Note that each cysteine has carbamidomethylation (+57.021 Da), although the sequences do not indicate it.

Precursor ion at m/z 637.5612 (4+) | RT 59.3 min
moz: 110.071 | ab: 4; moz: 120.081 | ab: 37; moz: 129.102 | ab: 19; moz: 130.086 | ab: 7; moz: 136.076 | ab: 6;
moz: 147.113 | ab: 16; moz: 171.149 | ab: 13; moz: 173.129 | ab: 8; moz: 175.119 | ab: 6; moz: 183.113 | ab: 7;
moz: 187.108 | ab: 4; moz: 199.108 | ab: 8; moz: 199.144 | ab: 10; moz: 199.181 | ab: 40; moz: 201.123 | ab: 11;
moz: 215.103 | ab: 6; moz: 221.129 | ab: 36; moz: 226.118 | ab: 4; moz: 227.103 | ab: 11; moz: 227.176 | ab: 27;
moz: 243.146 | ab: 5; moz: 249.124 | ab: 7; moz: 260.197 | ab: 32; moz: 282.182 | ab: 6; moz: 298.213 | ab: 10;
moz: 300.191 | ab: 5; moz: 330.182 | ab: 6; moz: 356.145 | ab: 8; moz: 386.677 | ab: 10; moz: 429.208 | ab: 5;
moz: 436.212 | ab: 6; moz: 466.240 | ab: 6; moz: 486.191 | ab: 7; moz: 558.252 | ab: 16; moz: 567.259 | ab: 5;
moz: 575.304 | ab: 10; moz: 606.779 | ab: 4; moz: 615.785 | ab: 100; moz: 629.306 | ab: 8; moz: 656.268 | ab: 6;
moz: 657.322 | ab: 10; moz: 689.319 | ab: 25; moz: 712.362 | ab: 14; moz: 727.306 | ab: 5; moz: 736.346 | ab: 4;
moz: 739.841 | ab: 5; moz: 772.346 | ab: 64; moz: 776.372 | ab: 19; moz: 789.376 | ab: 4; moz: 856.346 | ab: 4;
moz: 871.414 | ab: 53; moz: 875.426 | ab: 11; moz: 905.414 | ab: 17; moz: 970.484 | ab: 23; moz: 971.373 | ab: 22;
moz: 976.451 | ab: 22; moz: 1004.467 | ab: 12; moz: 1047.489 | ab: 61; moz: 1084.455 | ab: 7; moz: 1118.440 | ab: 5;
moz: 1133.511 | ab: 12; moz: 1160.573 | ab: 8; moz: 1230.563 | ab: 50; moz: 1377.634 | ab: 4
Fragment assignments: 615.79 is y(10)++, 772.35 is b(7), 871.41 is b(8), 1230.56 is y(10), 120.08 is immonium F, 221.13 is internal TF-CO, 260.20 is y(2), 689.32 is y(11)++, 970.48 is b(9), 129.10 is y(1)-H2O, 147.11 is y(1), 558.25 is b(5), 712.36 is y(6), 171.15 is internal VV-CO, 1004.47 is y(8), 1133.51 is y(9), 227.10 is internal PE, 875.43 is y(7), 201.12 is internal VT, 575.30 is y(5), 386.68 is b(7)++, 657.32 is b(6), 199.14 is internal VV, 356.15 is internal PEE, 173.13 is internal VT-CO, 199.11 is internal PE-CO, 130.09 is y(1)-NH3, 183.11 is internal VT-H2O, 249.12 is internal TF, 215.10 is internal VD, 282.18 is internal VVT-H2O, 436.21 is b(8)++, 656.27 is internal PEEYH, 136.08 is immonium Y, 243.15 is b(2), 739.84 is y(12)++, 567.26 is y(9)++, 429.21 is b(4), 727.31 is internal PEEYHA, 300.19 is internal VVT, 110.07 is immonium H, 606.78 is y(10)-H2O++, 789.38 is y(13)++, 1377.63 is y(11), 187.11 is internal VD-CO, 226.12 is b(2)-NH3
Plausible peptides:
1) NKGEEVDVVVTFPEEYHAEDLK (0.99)
Modifications: none
Chemical formula: C113H171N27O40
Calculated monoisotopic mass: 2546.2177 Da
Cleavages seen: 17 of 21
Observed mass: 2546.216 Da
Another precursor seems to contribute: ILAAEFYYQR [z=2] - 175.12 is y(1), 227.18 is b(2), 298.21 is b(3), 466.24 is y(3), 629.31 is y(4), 776.37 is y(5), 905.41 is y(6), 976.45 is y(7), 1047.49 is y(8), 1160.57 is y(9)

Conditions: Protease used: trypsin. Tandem mass spectra were obtained on Orbitrap Exploris 480 by means of HCD fragmentation.